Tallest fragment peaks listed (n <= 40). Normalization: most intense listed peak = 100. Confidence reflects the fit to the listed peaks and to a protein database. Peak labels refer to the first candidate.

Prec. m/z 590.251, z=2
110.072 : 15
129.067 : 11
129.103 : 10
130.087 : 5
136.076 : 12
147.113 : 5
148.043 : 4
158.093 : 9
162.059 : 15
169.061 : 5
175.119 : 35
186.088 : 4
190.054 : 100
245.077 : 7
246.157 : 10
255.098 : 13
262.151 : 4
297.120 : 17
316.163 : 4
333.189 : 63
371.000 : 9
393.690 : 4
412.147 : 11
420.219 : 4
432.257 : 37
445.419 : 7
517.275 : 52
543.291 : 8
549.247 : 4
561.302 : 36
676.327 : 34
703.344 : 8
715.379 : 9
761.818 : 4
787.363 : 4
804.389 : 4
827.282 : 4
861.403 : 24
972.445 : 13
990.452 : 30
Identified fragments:
175.119 → y1
246.157 → y2
333.189 → y3
432.257 → y4
561.302 → y5
676.327 → y6
804.389 → y7
861.403 → y8
990.452 → y9
190.054 → b1
158.093 → y1-NH3
316.163 → y3-NH3
543.291 → y5-H2O
787.363 → y7-NH3
393.690 → y7-H2O++
972.445 → y9-H2O
255.098 → b2-CH4SO
162.059 → a1
186.088 → internal GQ
245.077 → internal DE
Leading candidate: (ac)-M(ox)EGQDEVSAR
Est. probability: 0.99
Other possibilities: none close
Chemical formula: C45H74N14O21S | Calculated monoisotopic mass: 1178.4874 Da | Bonds covered: 9 of 9 | Protein: Limb region 1 protein homolog (LMBR1, Q8WVP7) | Protein's organism: Homo sapiens | Measured neutral mass: 1178.487 Da | Stretches of unproven order: none

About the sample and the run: The sample was sourced from Homo sapiens. Enzyme: trypsin. Tandem mass spectra were obtained by HCD.